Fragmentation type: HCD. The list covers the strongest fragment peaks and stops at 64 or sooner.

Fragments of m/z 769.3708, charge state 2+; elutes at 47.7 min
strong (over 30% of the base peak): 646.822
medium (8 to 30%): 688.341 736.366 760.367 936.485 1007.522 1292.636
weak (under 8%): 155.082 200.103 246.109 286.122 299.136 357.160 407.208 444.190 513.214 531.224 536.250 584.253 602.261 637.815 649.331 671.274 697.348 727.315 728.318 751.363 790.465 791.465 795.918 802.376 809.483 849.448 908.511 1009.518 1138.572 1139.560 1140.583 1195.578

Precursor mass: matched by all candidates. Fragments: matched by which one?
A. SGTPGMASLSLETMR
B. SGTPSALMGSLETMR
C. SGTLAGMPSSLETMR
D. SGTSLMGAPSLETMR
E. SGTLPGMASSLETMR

The answer is A, SGTPGMASLSLETMR. How many b and y ions match? 15 for A, 10 for B, 9 for C, 9 for D and 9 for E.

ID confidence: secure
Annotated peaks: [(407.208, "y(3)+"), (536.250, "y(4)+"), (649.331, "y(5)+"), (736.366, "y(6)+"), (849.448, "y(7)+"), (936.485, "y(8)+"), (1007.522, "y(9)+"), (1195.578, "y(11)+"), (1292.636, "y(12)+"), (646.822, "y(12)++"), (697.348, "y(13)++"), (246.109, "b(3)+"), (531.224, "b(6)+"), (602.261, "b(7)+"), (802.376, "b(9)+"), (637.815, "y(12)-H2O++"), (688.341, "y(13)-H2O++"), (513.214, "b(6)-H2O+"), (584.253, "b(7)-H2O+"), (760.367, "precursor-H2O++"), (155.082, "int PG"), (286.122, "int PGM"), (357.160, "int PGMA"), (444.190, "int PGMAS")]